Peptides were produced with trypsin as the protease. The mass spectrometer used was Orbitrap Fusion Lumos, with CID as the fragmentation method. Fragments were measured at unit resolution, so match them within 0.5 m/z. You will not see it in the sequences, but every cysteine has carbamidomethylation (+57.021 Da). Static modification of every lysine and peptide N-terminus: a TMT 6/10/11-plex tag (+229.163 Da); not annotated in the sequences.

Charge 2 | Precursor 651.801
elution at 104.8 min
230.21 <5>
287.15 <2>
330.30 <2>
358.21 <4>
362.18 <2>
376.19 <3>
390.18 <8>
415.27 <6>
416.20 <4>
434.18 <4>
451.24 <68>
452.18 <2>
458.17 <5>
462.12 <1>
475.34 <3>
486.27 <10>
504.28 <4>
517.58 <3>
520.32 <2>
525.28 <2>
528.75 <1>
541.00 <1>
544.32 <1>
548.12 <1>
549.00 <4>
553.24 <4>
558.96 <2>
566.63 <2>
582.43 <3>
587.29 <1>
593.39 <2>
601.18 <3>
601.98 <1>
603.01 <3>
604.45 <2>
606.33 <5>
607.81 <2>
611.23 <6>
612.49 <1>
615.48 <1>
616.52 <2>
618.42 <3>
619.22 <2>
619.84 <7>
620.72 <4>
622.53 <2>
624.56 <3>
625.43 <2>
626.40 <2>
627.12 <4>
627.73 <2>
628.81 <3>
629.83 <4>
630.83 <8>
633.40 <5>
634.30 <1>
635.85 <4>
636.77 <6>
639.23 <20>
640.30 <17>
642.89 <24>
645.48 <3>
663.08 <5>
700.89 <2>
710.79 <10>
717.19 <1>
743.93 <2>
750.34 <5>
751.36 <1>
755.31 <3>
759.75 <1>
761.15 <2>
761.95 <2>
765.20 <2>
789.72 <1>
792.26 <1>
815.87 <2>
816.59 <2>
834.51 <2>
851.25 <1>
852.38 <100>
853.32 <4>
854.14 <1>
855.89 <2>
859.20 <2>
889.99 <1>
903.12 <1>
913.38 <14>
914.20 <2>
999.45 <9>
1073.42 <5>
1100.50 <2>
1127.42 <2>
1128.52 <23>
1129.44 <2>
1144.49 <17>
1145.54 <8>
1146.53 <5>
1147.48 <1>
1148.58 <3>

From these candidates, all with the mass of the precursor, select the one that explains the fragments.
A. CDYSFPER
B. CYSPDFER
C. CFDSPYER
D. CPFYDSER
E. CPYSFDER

(B)
b and y ions matched: 6 for A, 11 for B, 4 for C, 6 for D and 6 for E.

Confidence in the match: firm, 99%
Peak assignments:
287.15,y2-NH3
362.18,a1
390.18,b1
434.18,y3-NH3
451.24,y3
452.18,y3 13C
553.24,b2
640.30,b3
642.89,precursor-H2O 2+
750.34,y6
751.36,y6 13C
852.38,b5
853.32,b5 13C
913.38,y7
914.20,y7 13C
999.45,b6
1128.52,b7
1129.44,b7 13C